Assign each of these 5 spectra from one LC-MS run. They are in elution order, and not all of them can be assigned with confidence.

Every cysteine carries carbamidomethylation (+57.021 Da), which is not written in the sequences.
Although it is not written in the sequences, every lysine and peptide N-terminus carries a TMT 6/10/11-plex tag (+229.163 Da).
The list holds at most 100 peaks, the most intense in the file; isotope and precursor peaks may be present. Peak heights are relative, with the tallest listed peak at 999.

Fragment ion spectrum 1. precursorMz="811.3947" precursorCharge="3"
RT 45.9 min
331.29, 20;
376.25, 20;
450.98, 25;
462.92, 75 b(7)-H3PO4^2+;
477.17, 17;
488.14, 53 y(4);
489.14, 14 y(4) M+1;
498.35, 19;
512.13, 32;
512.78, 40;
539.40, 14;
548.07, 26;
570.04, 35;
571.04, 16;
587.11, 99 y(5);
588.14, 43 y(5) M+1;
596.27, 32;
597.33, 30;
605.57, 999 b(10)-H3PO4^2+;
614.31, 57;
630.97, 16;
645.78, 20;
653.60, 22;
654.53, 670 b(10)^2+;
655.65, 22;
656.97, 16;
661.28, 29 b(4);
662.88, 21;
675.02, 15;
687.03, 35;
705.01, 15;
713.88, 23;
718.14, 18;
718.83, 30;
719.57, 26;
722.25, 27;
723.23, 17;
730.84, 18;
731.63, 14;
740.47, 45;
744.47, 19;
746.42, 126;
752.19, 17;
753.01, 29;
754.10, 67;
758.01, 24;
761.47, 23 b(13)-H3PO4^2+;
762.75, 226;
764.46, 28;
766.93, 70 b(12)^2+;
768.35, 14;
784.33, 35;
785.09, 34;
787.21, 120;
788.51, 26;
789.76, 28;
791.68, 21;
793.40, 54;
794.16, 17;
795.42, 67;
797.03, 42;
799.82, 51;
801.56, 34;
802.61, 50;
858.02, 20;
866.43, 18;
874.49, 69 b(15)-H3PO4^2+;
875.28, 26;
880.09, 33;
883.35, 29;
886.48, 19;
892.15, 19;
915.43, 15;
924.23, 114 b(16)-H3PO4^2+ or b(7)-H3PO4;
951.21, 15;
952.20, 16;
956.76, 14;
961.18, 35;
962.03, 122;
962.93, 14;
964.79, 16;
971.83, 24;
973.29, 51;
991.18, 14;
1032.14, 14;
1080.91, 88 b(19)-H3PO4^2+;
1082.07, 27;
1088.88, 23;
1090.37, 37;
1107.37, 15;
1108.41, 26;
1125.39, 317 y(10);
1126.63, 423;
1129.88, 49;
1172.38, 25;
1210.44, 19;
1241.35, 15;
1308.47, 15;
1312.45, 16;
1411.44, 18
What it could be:
1. SSTRPPS(ph)VADPQSPEVPTDR: 0.95
Mods: phosphorylation on S7
Source protein: WW domain binding protein 1-like (Wbp1l, Q8BGW2)
Residues: 171-190

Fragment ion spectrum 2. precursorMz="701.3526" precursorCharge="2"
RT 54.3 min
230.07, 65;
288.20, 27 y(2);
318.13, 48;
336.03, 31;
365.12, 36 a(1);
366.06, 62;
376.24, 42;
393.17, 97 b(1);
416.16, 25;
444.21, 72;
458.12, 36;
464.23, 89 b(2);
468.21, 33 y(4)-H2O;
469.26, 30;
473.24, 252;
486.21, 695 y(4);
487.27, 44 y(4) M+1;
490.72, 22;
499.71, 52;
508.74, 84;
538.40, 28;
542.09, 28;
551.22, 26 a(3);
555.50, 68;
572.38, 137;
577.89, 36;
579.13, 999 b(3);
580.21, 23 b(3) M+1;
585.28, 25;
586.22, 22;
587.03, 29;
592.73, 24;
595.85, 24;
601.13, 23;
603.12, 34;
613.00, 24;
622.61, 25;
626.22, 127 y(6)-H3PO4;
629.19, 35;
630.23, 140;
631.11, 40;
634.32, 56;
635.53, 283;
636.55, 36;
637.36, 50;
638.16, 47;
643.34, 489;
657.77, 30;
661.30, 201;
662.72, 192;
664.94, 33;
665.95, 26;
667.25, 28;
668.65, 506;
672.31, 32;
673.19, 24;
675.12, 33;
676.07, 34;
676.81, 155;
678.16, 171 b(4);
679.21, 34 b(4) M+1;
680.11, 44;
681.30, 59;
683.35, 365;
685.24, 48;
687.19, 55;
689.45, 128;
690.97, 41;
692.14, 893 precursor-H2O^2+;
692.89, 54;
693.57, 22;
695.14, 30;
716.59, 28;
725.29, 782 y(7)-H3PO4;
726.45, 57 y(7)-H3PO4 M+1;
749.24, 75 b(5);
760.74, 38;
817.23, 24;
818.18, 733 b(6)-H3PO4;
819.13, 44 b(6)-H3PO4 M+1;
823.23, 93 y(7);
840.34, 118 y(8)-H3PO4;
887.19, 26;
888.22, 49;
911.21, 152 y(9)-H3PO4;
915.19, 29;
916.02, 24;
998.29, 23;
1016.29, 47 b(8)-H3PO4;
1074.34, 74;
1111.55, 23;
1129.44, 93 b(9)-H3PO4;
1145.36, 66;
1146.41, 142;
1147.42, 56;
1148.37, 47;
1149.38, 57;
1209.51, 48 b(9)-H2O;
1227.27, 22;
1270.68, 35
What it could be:
1. YADVAS(ph)PTLR: 0.99
Mods: phosphorylation on S6
Source protein: Neuron navigator 2 (Nav2, V9GXT3)
Residues: 1235-1244

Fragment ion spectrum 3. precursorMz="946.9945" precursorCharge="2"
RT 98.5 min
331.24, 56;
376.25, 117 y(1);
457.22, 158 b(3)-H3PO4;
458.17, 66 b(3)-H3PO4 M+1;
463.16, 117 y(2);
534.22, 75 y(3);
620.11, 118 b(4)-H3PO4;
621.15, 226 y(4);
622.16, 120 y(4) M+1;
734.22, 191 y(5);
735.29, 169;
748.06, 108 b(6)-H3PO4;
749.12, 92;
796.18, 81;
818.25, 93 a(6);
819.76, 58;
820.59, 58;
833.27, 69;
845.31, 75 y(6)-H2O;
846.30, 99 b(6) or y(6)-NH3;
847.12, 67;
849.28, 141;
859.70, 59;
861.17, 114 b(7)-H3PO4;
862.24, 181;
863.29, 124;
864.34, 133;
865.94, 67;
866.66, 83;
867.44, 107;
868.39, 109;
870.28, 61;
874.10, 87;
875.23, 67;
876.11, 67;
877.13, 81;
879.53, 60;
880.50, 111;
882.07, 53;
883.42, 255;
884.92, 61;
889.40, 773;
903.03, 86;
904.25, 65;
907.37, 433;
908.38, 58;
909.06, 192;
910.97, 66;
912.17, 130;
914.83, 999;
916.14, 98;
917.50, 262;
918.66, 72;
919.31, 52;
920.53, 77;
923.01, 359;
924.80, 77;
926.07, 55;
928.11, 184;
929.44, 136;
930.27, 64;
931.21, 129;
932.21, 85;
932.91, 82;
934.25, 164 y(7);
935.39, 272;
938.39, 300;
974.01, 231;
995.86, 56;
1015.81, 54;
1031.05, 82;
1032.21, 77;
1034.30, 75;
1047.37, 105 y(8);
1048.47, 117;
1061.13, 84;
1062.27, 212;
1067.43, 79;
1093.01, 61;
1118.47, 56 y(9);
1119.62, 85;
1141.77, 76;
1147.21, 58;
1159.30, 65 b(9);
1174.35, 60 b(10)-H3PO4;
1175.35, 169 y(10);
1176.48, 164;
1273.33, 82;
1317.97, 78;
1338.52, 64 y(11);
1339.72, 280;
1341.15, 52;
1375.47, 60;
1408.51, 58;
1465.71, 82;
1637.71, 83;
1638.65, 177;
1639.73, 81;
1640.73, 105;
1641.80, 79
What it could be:
1. TGS(ph)YGALAEISASK: 0.90
2. T(ph)GSYGALAEISASK: 0.05
Mods: phosphorylation on S3
Source protein: Protein phosphatase 1 regulatory subunit 12A (Ppp1r12a, Q9DBR7)
Residues: 443-456

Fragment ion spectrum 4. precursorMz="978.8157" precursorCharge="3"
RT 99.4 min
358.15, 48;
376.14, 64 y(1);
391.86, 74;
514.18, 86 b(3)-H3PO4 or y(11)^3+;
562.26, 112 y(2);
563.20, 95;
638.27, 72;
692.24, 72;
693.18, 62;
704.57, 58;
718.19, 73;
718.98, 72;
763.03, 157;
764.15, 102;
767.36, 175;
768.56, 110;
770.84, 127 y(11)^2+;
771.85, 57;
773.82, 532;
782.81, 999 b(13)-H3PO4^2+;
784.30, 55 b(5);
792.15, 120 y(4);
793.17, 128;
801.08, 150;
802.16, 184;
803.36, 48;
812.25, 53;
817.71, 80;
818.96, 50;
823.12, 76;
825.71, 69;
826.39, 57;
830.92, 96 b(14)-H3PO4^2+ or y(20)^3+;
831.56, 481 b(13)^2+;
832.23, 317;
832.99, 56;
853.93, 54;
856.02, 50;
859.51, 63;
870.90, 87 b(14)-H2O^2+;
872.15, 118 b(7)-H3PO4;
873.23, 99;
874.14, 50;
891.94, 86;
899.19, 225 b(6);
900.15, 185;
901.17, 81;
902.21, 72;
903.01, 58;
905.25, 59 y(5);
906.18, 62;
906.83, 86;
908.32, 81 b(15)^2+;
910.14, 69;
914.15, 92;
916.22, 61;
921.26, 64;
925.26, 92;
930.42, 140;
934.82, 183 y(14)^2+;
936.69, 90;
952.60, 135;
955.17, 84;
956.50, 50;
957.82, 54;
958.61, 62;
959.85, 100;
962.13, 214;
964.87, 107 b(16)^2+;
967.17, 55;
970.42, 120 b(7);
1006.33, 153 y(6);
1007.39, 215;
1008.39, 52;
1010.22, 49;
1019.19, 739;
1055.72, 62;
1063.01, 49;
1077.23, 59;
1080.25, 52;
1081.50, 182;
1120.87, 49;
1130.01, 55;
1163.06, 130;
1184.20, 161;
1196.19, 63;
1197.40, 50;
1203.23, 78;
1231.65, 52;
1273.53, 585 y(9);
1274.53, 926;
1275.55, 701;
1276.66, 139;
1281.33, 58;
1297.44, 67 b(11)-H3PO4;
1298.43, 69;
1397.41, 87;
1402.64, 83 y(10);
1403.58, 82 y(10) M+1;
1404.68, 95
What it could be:
1. QSS(ph)TADAPEAQHEPGITITEWK: 0.45
2. QS(ph)STADAPEAQHEPGITITEWK: 0.40
3. QSST(ph)ADAPEAQHEPGITITEWK: 0.10
Source protein: Phosphorylase b kinase regulatory subunit beta (Phkb, Q7TSH2)
Residues: 691-712

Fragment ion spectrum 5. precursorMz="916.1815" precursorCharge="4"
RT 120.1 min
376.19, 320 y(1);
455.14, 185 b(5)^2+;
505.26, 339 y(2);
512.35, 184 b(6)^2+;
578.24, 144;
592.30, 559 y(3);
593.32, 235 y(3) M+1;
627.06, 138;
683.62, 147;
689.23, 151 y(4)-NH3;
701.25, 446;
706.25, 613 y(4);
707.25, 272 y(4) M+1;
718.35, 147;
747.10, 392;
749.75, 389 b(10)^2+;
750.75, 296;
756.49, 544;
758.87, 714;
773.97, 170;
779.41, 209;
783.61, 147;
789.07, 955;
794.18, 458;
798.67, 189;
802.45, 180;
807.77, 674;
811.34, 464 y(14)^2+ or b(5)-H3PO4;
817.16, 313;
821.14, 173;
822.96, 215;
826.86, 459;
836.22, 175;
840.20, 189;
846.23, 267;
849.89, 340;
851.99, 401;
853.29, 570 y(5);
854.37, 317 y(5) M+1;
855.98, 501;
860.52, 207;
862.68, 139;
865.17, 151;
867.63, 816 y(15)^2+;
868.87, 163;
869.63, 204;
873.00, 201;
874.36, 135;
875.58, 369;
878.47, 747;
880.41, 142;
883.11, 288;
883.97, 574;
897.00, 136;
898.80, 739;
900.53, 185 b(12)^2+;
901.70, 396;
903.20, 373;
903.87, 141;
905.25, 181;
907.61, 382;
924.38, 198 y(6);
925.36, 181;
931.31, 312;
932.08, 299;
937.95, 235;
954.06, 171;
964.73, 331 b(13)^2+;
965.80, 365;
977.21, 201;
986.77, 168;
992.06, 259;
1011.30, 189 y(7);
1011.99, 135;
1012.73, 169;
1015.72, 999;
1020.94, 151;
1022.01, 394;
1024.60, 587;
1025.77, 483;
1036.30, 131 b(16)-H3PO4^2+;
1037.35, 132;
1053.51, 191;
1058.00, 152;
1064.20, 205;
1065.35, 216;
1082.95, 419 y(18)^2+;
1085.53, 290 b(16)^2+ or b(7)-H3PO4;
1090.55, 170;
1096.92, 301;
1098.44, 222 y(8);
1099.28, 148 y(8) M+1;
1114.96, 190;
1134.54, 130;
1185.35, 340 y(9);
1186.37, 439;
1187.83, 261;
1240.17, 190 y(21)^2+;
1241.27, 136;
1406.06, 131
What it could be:
1. RLS(ph)ENNCSLDDWEIGAGHLSSSAFNSEK: 0.85
2. RLSENNCS(ph)LDDWEIGAGHLSSSAFNSEK: 0.15
Mods: phosphorylation on S3
Source protein: LIM domain and actin-binding protein 1 (Lima1, Q9ERG0)
Residues: 223-250

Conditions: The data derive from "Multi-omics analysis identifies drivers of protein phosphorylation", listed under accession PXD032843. Sample: Mus musculus. The study asks which genetic factors drive protein phosphorylation across genetically diverse mice. Heart, kidney and liver from one male and one female mouse of each of 58 Collaborative Cross strains were profiled for proteins, phosphopeptides and transcripts. Phosphorylation QTL were mapped and mediation analysis identified kinases and other regulators. Each run is a TMT multiplex of many mice. Urea lysis, reduction/alkylation, Lys-C/trypsin digestion, TMT16plex (heart, kidney) or TMT11plex (liver) labelling with pooled reference channel, Fe-NTA phosphopeptide enrichment; nanoLC on Orbitrap Eclipse/Lumos, SPS-MS3, FAIMS. Sample details: strain: Collaborative Cross strains (mixed in multiplex); material: liver; treatment: fasted 6 hours; extract: Fe-NTA phosphopeptide enrichment; multiplexed samples: male and female mice of 58 Collaborative Cross strains plus pooled reference. Digestion: trypsin. Fragmentation by CID. Low-resolution MS/MS; allow 0.5 m/z on fragment masses.